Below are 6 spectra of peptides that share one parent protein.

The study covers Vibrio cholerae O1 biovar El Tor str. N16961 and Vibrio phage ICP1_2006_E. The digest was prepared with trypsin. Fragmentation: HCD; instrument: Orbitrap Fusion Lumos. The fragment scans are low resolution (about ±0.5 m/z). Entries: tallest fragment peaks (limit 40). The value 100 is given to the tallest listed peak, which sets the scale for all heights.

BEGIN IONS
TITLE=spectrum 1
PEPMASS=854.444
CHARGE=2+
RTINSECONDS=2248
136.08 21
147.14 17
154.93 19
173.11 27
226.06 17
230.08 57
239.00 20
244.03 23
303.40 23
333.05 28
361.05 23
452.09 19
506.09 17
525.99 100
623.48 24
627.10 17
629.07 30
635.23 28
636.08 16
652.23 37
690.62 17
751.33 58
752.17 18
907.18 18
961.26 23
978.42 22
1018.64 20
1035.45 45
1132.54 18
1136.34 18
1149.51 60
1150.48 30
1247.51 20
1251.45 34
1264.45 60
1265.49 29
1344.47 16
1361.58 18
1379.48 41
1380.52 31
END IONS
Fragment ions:
147.14,y1
333.05,y3
652.23,y5
751.33,y6
978.42,y8
1035.45,y9
1149.51,y10
1264.45,y11
1379.48,y12
635.23,y5-NH3
1132.54,y10-NH3
1247.51,y11-NH3
1361.58,y12-H2O
173.11,a2
136.08,immonium Y
752.17,y6 isotope
1150.48,y10 isotope
1265.49,y11 isotope
1380.52,y12 isotope
What it could be:
  VTKDDNGNLVYRGEK (confidence 99%)

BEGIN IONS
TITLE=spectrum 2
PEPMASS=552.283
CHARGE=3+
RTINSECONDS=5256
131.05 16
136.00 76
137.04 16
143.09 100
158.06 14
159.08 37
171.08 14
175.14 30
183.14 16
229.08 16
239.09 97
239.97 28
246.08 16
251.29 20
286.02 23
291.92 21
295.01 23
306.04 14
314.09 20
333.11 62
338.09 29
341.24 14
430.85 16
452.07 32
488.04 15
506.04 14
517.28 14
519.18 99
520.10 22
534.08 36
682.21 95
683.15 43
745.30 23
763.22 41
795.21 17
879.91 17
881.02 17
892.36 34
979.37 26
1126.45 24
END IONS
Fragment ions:
175.14,y1
246.08,y2
333.11,y3
519.18,y4
682.21,y5
795.21,y6
892.36,y7
979.37,y8
1126.45,y9
171.08,b2
286.02,b3
763.22,b7
430.85,b8++
229.08,y2-NH3
143.09,a2
158.06,y1-NH3 or y3-H2O++
136.00,immonium Y
159.08,immonium W
520.10,y4 isotope
683.15,y5 isotope
What it could be:
  GIDDKFSPLYWSAR (confidence 99%)

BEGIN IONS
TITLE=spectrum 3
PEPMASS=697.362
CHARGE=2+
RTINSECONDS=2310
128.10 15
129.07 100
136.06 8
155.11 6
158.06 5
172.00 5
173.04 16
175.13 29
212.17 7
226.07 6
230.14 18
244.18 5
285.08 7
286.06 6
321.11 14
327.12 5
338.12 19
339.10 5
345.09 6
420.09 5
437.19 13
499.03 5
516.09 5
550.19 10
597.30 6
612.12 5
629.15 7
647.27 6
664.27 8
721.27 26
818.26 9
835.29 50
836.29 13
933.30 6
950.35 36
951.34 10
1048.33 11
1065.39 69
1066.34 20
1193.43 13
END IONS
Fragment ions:
175.13,y1
338.12,y2
437.19,y3
550.19,y4
664.27,y5
721.27,y6
835.29,y7
950.35,y8
1065.39,y9
1193.43,y10
597.30,y10++
158.06,y1-NH3
321.11,y2-NH3
420.09,y3-NH3
647.27,y5-NH3
818.26,y7-NH3
933.30,y8-NH3
1048.33,y9-NH3
173.04,a2
136.06,immonium Y
836.29,y7 isotope
951.34,y8 isotope
1066.34,y9 isotope
What it could be:
  VTKDDNGNLVYR (confidence 99%)

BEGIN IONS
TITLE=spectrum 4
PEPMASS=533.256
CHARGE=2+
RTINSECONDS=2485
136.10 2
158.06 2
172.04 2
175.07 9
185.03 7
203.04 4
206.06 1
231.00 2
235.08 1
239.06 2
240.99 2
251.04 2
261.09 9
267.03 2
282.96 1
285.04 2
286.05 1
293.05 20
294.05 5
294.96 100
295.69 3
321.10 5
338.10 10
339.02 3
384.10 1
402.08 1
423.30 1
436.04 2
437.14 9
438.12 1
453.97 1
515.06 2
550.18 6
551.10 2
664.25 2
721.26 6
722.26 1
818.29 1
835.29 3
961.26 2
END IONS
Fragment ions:
175.07,y1
338.10,y2
437.14,y3
550.18,y4
664.25,y5
721.26,y6
835.29,y7
231.00,b2
321.10,y2-NH3
203.04,a2
136.10,immonium Y
438.12,y3 isotope
551.10,y4 isotope
722.26,y6 isotope
What it could be:
  DDNGNLVYR (confidence 99%)

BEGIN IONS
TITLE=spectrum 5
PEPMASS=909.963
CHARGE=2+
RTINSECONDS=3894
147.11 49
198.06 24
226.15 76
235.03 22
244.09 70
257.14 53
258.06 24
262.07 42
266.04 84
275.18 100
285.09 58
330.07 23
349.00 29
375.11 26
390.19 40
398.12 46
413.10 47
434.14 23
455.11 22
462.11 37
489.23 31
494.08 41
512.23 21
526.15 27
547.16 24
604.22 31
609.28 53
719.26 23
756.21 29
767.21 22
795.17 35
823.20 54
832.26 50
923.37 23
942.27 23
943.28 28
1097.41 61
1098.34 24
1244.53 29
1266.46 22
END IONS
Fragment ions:
147.11,y1
275.18,y2
390.19,y3
489.23,y4
604.22,y5
719.26,y6
832.26,y7
1097.41,y9
1244.53,y10
462.11,b4
257.14,y2-H2O
330.07,b3-H2O
434.14,a4
547.16,a5
1098.34,y9 isotope
What it could be:
  LSM(ox)NLFHQIDDVDKK (confidence 99%)

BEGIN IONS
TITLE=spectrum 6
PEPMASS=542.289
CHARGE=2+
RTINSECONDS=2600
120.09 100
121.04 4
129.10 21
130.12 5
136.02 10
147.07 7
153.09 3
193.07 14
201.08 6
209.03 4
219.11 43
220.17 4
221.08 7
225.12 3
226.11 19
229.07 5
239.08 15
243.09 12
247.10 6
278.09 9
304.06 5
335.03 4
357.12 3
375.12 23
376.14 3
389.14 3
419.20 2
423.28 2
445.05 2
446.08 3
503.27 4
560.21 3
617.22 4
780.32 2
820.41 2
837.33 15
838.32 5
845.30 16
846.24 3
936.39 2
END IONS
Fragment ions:
147.07,y1
278.09,y2
375.12,y3
503.27,y4
617.22,y5
780.32,y6
837.33,y7
419.20,y7++
936.39,y8
247.10,b2
304.06,b3
129.10,y1-H2O
357.12,y3-H2O
820.41,y7-NH3
229.07,b2-H2O
219.11,a2
136.02,immonium Y
376.14,y3 isotope
838.32,y7 isotope
What it could be:
  FVGYNKPMK (confidence 99%)

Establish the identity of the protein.
Uncharacterized protein ORF125 (ORF125, F1D1E8, Vibrio phage).

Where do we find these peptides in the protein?
LSMNLFHQIDDVDKK (86-100), VTKDDNGNLVYR (174-185), VTKDDNGNLVYRGEK (174-188), DDNGNLVYR (177-185), FVGYNKPMK (189-197), GIDDKFSPLYWSAR (245-258).

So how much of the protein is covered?
19% coverage, from 53 of 278 residues.